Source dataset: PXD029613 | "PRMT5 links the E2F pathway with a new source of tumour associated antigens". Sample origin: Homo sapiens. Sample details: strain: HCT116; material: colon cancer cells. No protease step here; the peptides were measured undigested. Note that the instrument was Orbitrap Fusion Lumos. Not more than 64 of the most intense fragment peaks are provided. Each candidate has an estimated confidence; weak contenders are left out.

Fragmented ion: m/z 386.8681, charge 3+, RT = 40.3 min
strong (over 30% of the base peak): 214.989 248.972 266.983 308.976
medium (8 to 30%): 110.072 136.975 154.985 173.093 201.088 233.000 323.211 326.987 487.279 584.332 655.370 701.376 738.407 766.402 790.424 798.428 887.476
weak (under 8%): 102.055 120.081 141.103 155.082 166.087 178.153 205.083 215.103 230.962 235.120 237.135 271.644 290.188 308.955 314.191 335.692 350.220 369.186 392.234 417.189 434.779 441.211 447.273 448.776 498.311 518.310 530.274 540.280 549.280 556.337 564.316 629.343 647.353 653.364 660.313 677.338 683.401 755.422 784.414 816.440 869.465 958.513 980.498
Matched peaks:
m/z 205.083: y2
m/z 441.211: y4
m/z 540.280: y5
m/z 653.364: y6
m/z 790.424: y7
m/z 887.476: y8
m/z 958.513: y9
m/z 201.088: b2
m/z 869.465: y8-H2O
m/z 173.093: a2
m/z 102.055: E immonium
m/z 110.072: H immonium
Proposed sequence: AEAPHLVHVDA
Confidence: very likely
Other contenders: n/a
Calculated monoisotopic mass: 1157.5829 Da
Mass error: -0.4 ppm
Cleavages seen: 7 of 10
Protein: Alpha-L-iduronidase (IDUA, P35475)
Taxon: Homo sapiens
Measured neutral mass: 1157.582 Da